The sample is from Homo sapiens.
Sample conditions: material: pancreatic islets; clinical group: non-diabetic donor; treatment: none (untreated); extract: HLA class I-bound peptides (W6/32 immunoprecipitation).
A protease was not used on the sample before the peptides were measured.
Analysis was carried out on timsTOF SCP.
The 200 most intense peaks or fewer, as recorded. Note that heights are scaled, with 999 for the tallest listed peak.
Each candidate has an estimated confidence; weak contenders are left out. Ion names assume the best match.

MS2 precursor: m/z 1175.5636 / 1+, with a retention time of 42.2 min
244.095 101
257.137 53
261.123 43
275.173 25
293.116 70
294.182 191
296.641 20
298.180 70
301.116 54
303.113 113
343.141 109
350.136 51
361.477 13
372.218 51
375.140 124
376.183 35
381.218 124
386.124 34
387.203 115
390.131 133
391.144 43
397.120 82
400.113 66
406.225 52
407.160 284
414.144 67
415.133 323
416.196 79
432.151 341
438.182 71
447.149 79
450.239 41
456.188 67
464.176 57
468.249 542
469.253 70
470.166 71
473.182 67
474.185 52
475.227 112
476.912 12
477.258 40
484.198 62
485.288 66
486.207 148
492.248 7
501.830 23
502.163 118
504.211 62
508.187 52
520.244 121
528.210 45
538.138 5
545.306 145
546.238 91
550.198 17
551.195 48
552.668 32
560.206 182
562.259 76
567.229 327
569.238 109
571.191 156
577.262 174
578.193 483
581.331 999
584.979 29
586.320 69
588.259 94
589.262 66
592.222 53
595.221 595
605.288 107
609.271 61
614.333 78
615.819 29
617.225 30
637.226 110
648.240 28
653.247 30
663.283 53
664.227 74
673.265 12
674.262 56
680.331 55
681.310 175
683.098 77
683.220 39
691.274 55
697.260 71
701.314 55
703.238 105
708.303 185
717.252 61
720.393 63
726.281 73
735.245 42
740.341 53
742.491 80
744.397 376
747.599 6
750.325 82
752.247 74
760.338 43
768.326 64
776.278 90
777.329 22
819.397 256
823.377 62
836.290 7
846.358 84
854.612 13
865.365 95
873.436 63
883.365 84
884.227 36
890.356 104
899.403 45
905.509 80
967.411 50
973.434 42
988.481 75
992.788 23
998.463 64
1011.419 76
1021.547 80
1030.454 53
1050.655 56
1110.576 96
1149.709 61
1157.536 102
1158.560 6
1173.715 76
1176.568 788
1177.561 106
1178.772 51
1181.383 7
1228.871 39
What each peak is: 294.182 is y2 +FK; 381.218 is y3 +S; 468.249 is y4 +S; 581.331 is y5 +L; 744.397 is y6 +Y; 873.436 is y7 +E; 303.113 is b3 +GMN; 432.151 is b4 +E; 595.221 is b5 +Y; 708.303 is b6 +L; 450.239 is y4-H2O; 578.193 is b5-NH3; 691.274 is b6-NH3; 777.329 is b7-H2O; 1011.419 is b9-H2O; 567.229 is a5; 1157.536 is precursor-H2O; 375.140 is int(MNE); 407.160 is int(NEY); 520.244 is int(NEYL); 469.253 is y4+i
What it could be:
- GMNEYLSSFK [99%]
Theoretical neutral mass: 1174.5329 Da; Precursor mass error: +20.0 ppm; Bonds covered: 6 of 9; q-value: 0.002; Taxon: Homo sapiens; Neutral mass: 1174.556 Da